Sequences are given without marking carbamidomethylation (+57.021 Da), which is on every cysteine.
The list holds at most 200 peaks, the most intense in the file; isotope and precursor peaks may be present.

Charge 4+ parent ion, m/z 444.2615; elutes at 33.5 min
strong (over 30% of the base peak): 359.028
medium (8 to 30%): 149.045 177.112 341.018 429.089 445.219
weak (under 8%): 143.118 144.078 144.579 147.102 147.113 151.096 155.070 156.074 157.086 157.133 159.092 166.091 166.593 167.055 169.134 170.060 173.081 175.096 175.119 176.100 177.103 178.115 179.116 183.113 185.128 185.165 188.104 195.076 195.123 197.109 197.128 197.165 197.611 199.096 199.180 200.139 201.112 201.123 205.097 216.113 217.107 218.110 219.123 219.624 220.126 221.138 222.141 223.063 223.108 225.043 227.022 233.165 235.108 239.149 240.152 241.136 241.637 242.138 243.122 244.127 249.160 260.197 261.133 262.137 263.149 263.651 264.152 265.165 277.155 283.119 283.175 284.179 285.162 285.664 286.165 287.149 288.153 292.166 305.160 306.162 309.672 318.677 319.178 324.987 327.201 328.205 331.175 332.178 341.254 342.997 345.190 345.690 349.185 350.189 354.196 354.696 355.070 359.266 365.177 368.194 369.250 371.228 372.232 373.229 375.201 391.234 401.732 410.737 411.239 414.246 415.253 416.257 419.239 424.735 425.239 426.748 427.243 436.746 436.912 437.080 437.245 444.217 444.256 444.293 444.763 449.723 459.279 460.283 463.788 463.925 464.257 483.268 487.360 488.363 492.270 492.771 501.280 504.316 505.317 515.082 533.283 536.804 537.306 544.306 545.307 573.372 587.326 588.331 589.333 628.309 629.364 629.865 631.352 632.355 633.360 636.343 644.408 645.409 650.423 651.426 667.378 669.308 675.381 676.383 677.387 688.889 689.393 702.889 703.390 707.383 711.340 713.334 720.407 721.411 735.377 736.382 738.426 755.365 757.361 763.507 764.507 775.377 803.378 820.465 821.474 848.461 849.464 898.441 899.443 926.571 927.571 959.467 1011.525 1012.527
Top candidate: RKESYAIYIYKVLK
Chance of being right: 0.90
Also possible: nothing close
Formula: C85H136N20O21
Precursor mass error: -1.1 ppm
Bonds covered: 10 of 13
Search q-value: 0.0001
From protein: Histone H2B (His2B, P02283)
Position in protein: 31-44
Precursor neutral mass: 1773.017 Da
Order taken from the database: R1-E3, Y5-A6
Peaks accounted for:
  147.113 y_1
  260.197 y_2
  341.254 y_3-H2O
  359.266 y_3
  368.194 b_6++
  414.246 b_3
  424.735 b_7++
  425.239 b_7++ 13C
  463.788 y_7++
  483.268 b_4-H2O
  487.360 y_4
  488.363 y_4 13C
  501.280 b_4
  650.423 y_5
  651.426 y_5 13C
  707.383 a_6
  735.377 b_6
  736.382 b_6 13C
  763.507 y_6
  764.507 y_6 13C
  820.465 a_7
  821.474 a_7 13C
  848.461 b_7
  849.464 b_7 13C
  926.571 y_7
  927.571 y_7 13C
  1011.525 b_8
  1012.527 b_8 13C

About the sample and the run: Source organism: Drosophila melanogaster. Experimental condition: material: ovary; genotype: transgenic Zucchini-TurboID; treatment: bait: Zucchini-TurboID; extract: streptavidin-enriched biotinylated peptides. Protease used: trypsin. Setup: Orbitrap Eclipse, HCD.